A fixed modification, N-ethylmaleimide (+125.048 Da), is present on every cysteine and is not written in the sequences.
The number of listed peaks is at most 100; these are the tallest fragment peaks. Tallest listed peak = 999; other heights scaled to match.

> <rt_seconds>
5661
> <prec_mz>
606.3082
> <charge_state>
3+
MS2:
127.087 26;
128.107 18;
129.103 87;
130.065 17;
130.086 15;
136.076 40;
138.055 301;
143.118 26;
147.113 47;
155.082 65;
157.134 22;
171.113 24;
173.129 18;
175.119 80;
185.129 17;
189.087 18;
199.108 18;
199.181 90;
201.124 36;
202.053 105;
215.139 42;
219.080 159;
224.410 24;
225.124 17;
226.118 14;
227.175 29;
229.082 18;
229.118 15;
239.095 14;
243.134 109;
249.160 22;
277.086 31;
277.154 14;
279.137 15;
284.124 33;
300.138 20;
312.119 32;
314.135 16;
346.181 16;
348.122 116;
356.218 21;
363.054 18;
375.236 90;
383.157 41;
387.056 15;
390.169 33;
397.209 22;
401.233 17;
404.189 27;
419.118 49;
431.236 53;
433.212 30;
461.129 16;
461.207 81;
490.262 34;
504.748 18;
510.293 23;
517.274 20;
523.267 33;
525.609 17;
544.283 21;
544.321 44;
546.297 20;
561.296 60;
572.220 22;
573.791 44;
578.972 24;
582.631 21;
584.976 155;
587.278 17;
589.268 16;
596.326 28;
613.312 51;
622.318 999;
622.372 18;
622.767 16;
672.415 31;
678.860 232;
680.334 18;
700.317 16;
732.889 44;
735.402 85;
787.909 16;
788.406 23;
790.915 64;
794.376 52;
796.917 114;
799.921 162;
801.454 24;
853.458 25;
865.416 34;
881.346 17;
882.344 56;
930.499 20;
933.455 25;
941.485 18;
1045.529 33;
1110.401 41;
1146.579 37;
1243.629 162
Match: AM[Oxidation]ELIPTDEEKIQQR (0.99)
Monoisotopic mass: 1815.9037 Da
Explained intensity: 62%
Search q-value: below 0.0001
Source protein: Short stop, isoform H (shot, A1Z9J3)
Position in protein: 6686-6700
Taxon: Drosophila melanogaster
Residues whose order the peaks leave open: none
Assignments: y1 175.119, y3 431.236, y4 544.321, y5 672.415, y6 801.454, y6^2 401.233, y7 930.499, y8 1045.529, y8^2 523.267, y9 1146.579, y9^2 573.791, y10 1243.629, y10^2 622.318, y11^2 678.860, y12^2 735.402, y13^2 799.921, y14^3 582.631, b2 219.080, b3 348.122, b4 461.207, y10-H2O^2 613.312, y13-H2O^2 790.915, b2-CH4SO 155.082, b3-CH4SO 284.124, b4-CH4SO 397.209, b5-CH4SO 510.293, a4 433.212, p-CH4SO^3 584.976, int. PT-CO 171.113, int. PT 199.108, int. LI-CO 199.181, int. EL-CO 215.139, int. EL-H2O 225.124, int. LI 227.175, int. EL 243.134, int. M[Oxidation]E 277.086, int. PTD 314.135, int. ELI 356.218, int. M[Oxidation]EL 390.169, int. PTDEE 572.220, int. PTDEEK 700.317

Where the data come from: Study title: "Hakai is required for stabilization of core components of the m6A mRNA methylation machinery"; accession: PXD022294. This sample is of Drosophila melanogaster origin. Conditions of this sample: strain: S2R+; material: cells; genotype: control knockdown (lacZ dsRNA). Proteolytic enzyme: trypsin. Fragmentation was carried out by HCD, with Q Exactive Plus as the instrument.